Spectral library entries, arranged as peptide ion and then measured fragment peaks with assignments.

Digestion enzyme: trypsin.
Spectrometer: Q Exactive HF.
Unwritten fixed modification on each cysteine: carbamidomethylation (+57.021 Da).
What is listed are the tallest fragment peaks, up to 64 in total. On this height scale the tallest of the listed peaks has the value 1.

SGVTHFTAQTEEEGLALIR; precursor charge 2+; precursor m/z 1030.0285
161.213:0.055;
175.119:0.307 = y1;
178.053:0.164;
201.123:0.048 = internal-VT;
210.025:0.077;
211.011:0.182;
225.168:0.040;
239.113:0.176 = internal-TH;
240.135:0.044;
285.133:0.074 = internal-HF;
336.169:0.062;
386.182:0.162 = internal-THF;
436.230:0.072;
454.237:0.256 = a5;
464.226:0.191 = b5-18;
472.324:0.092 = y4;
474.231:0.088;
482.237:0.321 = b5;
601.306:0.170 = a6;
611.292:0.062 = b6-18;
629.304:0.410 = b6;
642.430:0.173 = y6;
712.344:0.057 = b7-18;
730.343:0.221 = b7;
757.415:0.046;
771.473:0.080 = y7;
783.372:0.078 = b8-18;
801.378:0.081 = b8;
857.932:0.325 = y15^2;
864.910:0.044;
872.432:0.068;
900.515:0.145 = y8;
908.453:0.163 = y16^2;
929.429:0.091;
999.503:0.058;
1012.490:0.090 = b10-18;
1021.016:0.335 = parent-18^2;
1021.992:0.049;
1064.516:0.048;
1130.606:0.334 = y10;
1146.605:0.061;
1241.610:0.080;
1258.659:0.376 = y11;
1264.590:0.048;
1273.584:0.047;
1329.696:0.469 = y12;
1330.679:0.097;
1430.745:1.000 = y13;
1475.709:0.052;
1577.817:0.714 = y14;
1689.739:0.051;
1715.877:0.060
Assignment confidence: 99%

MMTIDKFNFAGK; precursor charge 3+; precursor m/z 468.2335
101.071:0.108;
102.056:0.058;
104.053:0.731 = immonium M;
110.071:0.172;
120.081:1.000 = immonium F;
120.090:0.050;
129.102:0.572 = y1-18;
130.086:0.254 = y1-17;
136.076:0.295;
142.068:0.232;
143.118:0.059;
147.112:0.278 = y1;
157.097:0.131;
159.092:0.048;
160.080:0.091;
175.119:0.128;
179.037:0.048;
183.149:0.042;
186.123:0.060 = y2-18;
187.090:0.692;
187.144:0.751;
190.072:0.155;
197.128:0.110;
199.180:0.105;
201.122:0.051;
204.134:0.251 = y2;
205.100:0.199;
211.583:0.048;
215.139:0.119;
219.149:0.133;
226.118:0.137;
227.102:0.141;
233.094:0.129;
233.165:0.119;
235.093:0.399 = a2;
260.195:0.050;
263.088:0.047 = b2;
275.172:0.092 = y3;
293.186:0.045;
296.148:0.060;
304.164:0.097;
326.171:0.122;
352.688:0.096;
363.180:0.050;
406.226:0.053 = y7^2;
422.237:0.044 = y4;
463.735:0.042 = y8^2;
494.234:0.099;
520.277:0.108 = y9^2;
533.287:0.381;
534.283:0.053;
536.280:0.104 = y5;
570.802:0.160 = y10^2;
585.359:0.187;
591.288:0.043;
607.318:0.158;
632.352:0.189;
674.429:0.044;
683.351:0.250 = y6;
702.391:0.129;
723.353:0.044;
811.444:0.060 = y7;
836.442:0.211;
926.469:0.343 = y8
Assignment confidence: 99%

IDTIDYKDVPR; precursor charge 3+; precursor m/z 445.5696
101.071:0.021;
110.071:0.054;
120.081:0.090;
123.989:0.027;
129.102:0.171;
130.086:0.028;
136.076:0.161 = immonium Y;
143.118:0.039;
144.065:0.019;
147.112:0.043;
149.045:0.090;
157.097:0.022;
157.133:0.024;
167.055:0.210;
173.128:0.170;
175.119:0.069 = y1;
178.053:0.131;
183.113:0.047;
185.164:0.040;
187.144:0.218;
189.087:0.055;
197.129:0.028;
199.180:0.018;
201.123:0.096 = a2;
207.112:0.017;
210.025:0.277;
213.159:0.018;
215.139:0.056;
217.081:0.070;
223.063:0.032;
225.043:0.061;
229.118:0.066 = b2;
255.144:0.026 = y2-17;
262.139:0.016;
272.171:0.068 = y2;
284.159:0.025;
292.165:0.021;
307.683:0.023 = y5^2;
312.155:0.039 = b3-18;
324.986:0.021;
330.164:0.040 = b3;
341.017:0.100;
342.997:0.042;
359.028:1.000;
371.240:0.138 = y3;
389.215:0.059 = y6^2;
399.197:0.022;
429.088:0.061;
470.235:0.033;
486.266:0.141 = y4;
503.270:0.057 = y8^2;
552.276:0.018;
553.796:0.053 = y9^2;
583.318:0.025;
602.302:0.028 = y10-18^2;
611.309:0.080 = y10^2;
614.361:0.075 = y5;
654.347:0.023;
675.400:0.026;
689.387:0.059;
777.422:0.094 = y6;
817.418:0.019;
892.450:0.189 = y7;
1005.536:0.030 = y8
Assignment confidence: 99%

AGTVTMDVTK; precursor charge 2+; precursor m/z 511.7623
72.081:1.000 = immonium V;
74.061:0.342 = immonium T;
84.045:0.218;
84.081:0.524 = immonium K-17;
86.097:0.907;
101.071:0.124 = a2;
102.056:0.104;
104.053:0.230 = immonium M;
110.072:0.325;
113.071:0.135;
115.022:0.063;
116.071:0.056;
120.081:0.520;
129.066:0.058 = b2;
129.102:0.751 = y1-18;
130.086:0.243 = y1-17;
131.081:0.269;
133.043:0.056;
136.076:0.901;
141.102:0.054;
147.113:0.629 = y1;
155.118:0.164;
159.076:0.179;
159.113:0.104;
160.043:0.169;
166.086:0.055;
173.128:0.376;
175.119:0.217;
178.054:0.052;
183.113:0.065;
185.092:0.105;
185.128:0.054;
187.107:0.058;
187.144:0.053;
191.118:0.160;
201.124:0.231;
210.025:0.244;
212.104:0.205 = b3-18;
212.140:0.061;
219.113:0.149;
223.108:0.109;
230.113:0.227 = b3;
233.094:0.133;
234.144:0.108;
235.144:0.060;
243.134:0.107;
248.161:0.328 = y2;
252.036:0.136;
283.176:0.293;
294.181:0.306;
347.233:0.059 = y3;
348.122:0.135 = internal-TMD;
389.240:0.092;
417.208:0.160;
438.727:0.201 = y8-18^2;
462.248:0.066 = y4;
467.237:0.159 = y9-18^2;
593.294:0.137 = y5;
694.345:0.697 = y6;
701.265:0.153;
754.351:0.062;
761.377:0.104;
793.410:0.175 = y7;
864.321:0.120
Assignment confidence: 99%

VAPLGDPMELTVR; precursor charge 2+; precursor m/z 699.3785
101.071:0.127;
102.055:0.125 = immonium E;
104.053:0.106 = immonium M;
110.071:0.202;
120.081:0.441;
129.102:0.384;
130.087:0.058;
136.076:0.604;
141.103:0.062;
143.118:0.147 = a2;
147.113:0.207;
157.134:0.060;
159.091:0.133;
169.097:0.065;
171.113:0.156 = b2;
173.129:0.114;
175.119:0.264 = y1;
178.053:0.115;
183.112:0.044;
183.149:0.704;
185.165:0.238;
187.107:0.043;
187.144:0.152;
197.129:0.095;
199.181:0.114;
201.122:0.229;
207.113:0.049;
210.026:0.126;
211.144:0.370;
213.086:0.131;
213.160:0.146;
215.139:0.254;
219.112:0.047;
227.102:0.042;
227.175:0.060;
228.134:0.113;
229.093:0.104;
229.119:0.148;
233.165:0.125;
242.149:0.059;
243.134:0.065;
244.166:0.055;
247.146:0.046;
268.164:0.211 = b3;
270.181:0.043;
284.197:0.049;
299.137:0.046;
383.193:0.393 = internal-PLGD;
423.230:0.056 = y7^2;
460.252:0.047;
614.323:0.345 = y11^2;
689.872:0.048;
691.391:0.044;
720.406:0.053;
752.355:0.047;
762.424:0.061;
845.452:1.000 = y7;
899.424:0.149;
925.483:0.119;
960.481:0.063 = y8;
1017.502:0.617 = y9;
1130.576:0.155 = y10;
1184.597:0.043;
1227.617:0.052
Assignment confidence: 99%

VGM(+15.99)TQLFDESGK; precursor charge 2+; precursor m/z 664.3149
92.016:0.047;
101.071:0.043 = immonium Q;
104.053:0.037 = immonium M;
110.072:0.211;
120.081:0.251 = immonium F;
129.102:0.479 = a2;
130.065:0.032;
130.086:0.065 = y1-17;
136.075:0.230;
143.117:0.037;
147.113:0.219 = y1;
157.097:0.038 = b2;
159.077:0.041;
171.113:0.039;
173.128:0.040;
175.118:0.139;
178.052:0.322;
187.070:0.034;
187.107:0.034 = y2-17;
187.144:0.036;
188.037:0.035;
189.215:0.032;
199.180:0.060;
201.087:0.041;
201.125:0.032;
204.134:0.122 = y2;
205.064:0.052;
210.025:1.000;
212.020:0.063;
212.103:0.037;
217.134:0.035;
226.119:0.065;
227.175:0.041;
229.117:0.033;
230.112:0.051;
233.092:0.037;
234.146:0.098;
242.116:0.037;
242.148:0.053;
244.128:0.045;
252.035:0.115;
261.158:0.034;
291.165:0.146 = y3;
297.930:0.036;
304.131:0.057 = b3;
318.178:0.035;
319.927:0.059;
343.195:0.040 = internal-TQL;
420.206:0.059 = y4;
436.231:0.103;
535.230:0.129 = y5;
545.266:0.037;
635.374:0.033;
682.304:0.226 = y6;
765.393:0.033;
795.387:0.252 = y7;
864.458:0.046;
865.466:0.047;
906.411:0.058 = y8-17;
923.440:0.108 = y8;
1024.484:0.152 = y9;
1025.475:0.036;
1100.551:0.040;
1228.534:0.032 = y11
Assignment confidence: 99%